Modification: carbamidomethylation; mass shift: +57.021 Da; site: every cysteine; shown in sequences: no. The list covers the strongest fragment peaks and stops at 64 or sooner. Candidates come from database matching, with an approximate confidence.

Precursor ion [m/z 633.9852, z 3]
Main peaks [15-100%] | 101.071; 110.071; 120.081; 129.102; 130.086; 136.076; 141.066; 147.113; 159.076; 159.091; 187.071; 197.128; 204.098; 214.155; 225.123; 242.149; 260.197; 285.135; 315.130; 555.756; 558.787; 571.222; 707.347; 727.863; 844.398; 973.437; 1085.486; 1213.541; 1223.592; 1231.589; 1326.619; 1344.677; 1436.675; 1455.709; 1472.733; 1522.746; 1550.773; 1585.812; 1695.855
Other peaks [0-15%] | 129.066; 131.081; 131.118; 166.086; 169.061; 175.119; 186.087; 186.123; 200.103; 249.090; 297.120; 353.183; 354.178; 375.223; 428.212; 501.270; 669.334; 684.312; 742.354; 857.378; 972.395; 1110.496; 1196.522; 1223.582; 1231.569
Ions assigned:
y1+	147.113
y2+	260.197
y3+	375.223
y9++	501.270
y10++	558.787
y11+	1231.589
y12+	1344.677
y13+	1472.733
y14+	1585.812
b2+	187.071
b3+	315.130
b4+	428.212
y1-H2O+	129.102
y1-NH3+	130.086
y13-NH3+	1455.709
y13-H2O++	727.863
y15-H2O+	1695.855
b2-H2O+	169.061
b3-H2O+	297.120
a2+	159.076
int(AQ)	200.103
int(QL-CO)	214.155
int(QL)	242.149
imm(Q)	101.071
Plausible peptides:
1. DAQLQLDDALRGNDDLK	0.99
Mass error: +0.2 ppm
Backbone bonds with an ion: 10 of 16
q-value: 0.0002
Neutral mass: 1898.934 Da

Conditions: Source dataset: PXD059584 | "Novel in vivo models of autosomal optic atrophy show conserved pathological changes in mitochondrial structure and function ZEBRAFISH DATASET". The specimen is from Danio rerio. Protein digestion was performed with trypsin. What were the spectra measured on? Q Exactive. Multiply charged fragments may be listed at their singly charged m/z, since the data were charge-deconvoluted.